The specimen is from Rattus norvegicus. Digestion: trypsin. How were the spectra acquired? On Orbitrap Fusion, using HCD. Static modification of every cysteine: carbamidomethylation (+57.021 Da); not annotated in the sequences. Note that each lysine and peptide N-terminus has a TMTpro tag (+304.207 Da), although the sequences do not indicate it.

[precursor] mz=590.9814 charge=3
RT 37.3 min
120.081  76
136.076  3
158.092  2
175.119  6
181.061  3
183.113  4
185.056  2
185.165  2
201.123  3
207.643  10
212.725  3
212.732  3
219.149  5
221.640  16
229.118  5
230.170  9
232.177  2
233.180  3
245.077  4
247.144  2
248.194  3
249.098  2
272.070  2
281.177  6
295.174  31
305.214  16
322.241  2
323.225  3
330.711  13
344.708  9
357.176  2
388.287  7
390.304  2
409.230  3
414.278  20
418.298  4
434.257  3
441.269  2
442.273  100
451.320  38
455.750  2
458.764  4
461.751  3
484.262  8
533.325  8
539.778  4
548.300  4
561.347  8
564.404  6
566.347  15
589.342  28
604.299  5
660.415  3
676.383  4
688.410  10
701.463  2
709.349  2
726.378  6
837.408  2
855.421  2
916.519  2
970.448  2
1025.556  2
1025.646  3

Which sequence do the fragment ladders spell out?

Neutral mass 1769.922 Da (precursor m/z 590.9814, 3+).

y series, C-terminal residue first, counted from water plus a proton (19.018):
y1 451.320: +432.302 = K(+304.21)
y2 566.347: +115.027 = D
y3 726.378: +160.031 = C(+57.02)
y4 855.421: +129.043 = E
y5 970.448: +115.027 = D
Delta (MH+ - last y): 800.48 = a gap, left open

b series, reading in from the N-terminus, initial value a proton (1.007):
b1 442.273: +441.266 = H with the terminal +304.21
b2 589.342: +147.069 = F
b3 688.410: +99.068 = V
b5 916.519: +228.109 = tentatively D + L/I, or E + V, or M + P, order unknown

Joining the ladders at b 688.410 and y 970.448: 113.08 = L/I

The assignment is HFVLDECDK, and calculation gives its mass as 1769.927 Da. The mass differences alone cannot distinguish L from I.

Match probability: 99%
Peaks accounted for: 120.081 is imm F, 201.123 is internal-LD-CO, 219.149 is internal-FV-CO, 221.640 is b1(2+), 229.118 is internal-LD, 245.077 is internal-DE, 247.144 is internal-FV, 295.174 is b2(2+), 305.214 is tag ion, 344.708 is b3(2+), 414.278 is a1, 442.273 is b1, 451.320 is y1, 458.764 is b5(2+), 561.347 is a2, 566.347 is y2, 589.342 is b2, 660.415 is a3, 688.410 is b3, 709.349 is y3-NH3, 726.378 is y3, 837.408 is y4-H2O, 855.421 is y4, 916.519 is b5, 970.448 is y5